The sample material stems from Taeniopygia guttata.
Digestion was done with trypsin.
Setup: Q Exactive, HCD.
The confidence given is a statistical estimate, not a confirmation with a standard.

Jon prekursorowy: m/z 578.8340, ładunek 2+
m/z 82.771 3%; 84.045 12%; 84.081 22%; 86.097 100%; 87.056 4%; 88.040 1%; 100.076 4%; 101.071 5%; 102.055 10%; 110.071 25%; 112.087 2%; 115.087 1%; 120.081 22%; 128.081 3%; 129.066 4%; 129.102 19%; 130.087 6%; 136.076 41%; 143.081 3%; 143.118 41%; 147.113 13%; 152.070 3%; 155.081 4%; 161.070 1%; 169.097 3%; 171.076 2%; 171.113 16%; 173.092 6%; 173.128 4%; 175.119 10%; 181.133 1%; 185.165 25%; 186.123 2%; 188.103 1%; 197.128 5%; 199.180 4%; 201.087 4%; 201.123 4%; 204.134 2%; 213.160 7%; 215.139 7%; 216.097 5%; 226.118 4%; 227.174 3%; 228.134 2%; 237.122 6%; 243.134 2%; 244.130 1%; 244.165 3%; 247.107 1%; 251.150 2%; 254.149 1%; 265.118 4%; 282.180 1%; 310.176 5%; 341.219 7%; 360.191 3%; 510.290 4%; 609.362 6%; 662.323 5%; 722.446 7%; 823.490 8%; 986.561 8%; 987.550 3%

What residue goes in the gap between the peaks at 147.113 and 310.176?
Measured gap 163.063 versus residue mass 163.063: a match to tyrosine (Y).

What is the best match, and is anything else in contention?
AVYTLVSLYK
Chance of being right: 99%
Alternative assignments: -

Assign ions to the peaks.
imm K-NH3: 84.08
imm L/I: 86.10
y1-H2O: 129.10
y1-NH3: 130.09
imm Y: 136.08
a2: 143.12
y1: 147.11
b2: 171.11
internal SL-CO: 173.13
internal LV-CO: 185.17
internal TL-H2O: 197.13
internal SL: 201.12
internal LV: 213.16
internal TL: 215.14
internal YT-CO: 237.12
internal YT-H2O: 247.11
internal YT: 265.12
y2: 310.18
y4: 510.29
y5: 609.36
y6: 722.45
y7: 823.49
y8: 986.56

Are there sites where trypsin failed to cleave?
The peptide contains none.